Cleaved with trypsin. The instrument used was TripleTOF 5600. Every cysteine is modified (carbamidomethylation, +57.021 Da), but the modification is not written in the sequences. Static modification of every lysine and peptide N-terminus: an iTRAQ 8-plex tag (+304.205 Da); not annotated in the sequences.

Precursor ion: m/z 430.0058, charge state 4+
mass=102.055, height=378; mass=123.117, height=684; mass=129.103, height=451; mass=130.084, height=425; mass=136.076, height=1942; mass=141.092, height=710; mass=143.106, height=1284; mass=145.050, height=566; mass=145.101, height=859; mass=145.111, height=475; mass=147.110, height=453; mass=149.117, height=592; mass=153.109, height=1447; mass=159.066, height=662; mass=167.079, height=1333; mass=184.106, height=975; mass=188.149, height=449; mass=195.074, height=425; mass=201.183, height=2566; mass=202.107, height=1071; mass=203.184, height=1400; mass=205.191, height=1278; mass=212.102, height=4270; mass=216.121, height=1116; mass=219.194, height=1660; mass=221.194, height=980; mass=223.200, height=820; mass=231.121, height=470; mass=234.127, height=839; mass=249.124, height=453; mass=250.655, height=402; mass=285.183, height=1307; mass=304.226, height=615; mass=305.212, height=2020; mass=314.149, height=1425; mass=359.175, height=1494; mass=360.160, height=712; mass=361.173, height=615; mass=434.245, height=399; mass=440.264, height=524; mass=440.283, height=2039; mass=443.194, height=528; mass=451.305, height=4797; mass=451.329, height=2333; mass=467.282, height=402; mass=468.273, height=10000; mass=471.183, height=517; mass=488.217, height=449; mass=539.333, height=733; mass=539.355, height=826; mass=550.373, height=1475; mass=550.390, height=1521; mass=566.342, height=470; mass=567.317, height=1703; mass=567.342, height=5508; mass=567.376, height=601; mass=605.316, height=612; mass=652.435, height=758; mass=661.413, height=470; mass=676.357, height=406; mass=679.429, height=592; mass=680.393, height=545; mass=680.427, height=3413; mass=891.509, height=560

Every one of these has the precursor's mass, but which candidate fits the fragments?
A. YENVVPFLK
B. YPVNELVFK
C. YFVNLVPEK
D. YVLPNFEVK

D, namely YVLPNFEVK.

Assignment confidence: secure
What each peak is:
* 550.390 = y2
* 679.429 = y3
* 468.273 = b1
* 567.342 = b2
* 680.427 = b3
* 891.509 = b5
* 661.413 = y3-H2O
* 440.283 = a1
* 539.355 = a2
* 652.435 = a3
* 102.055 = imm(E)
* 136.076 = imm(Y)
* 305.212 = cleaved tag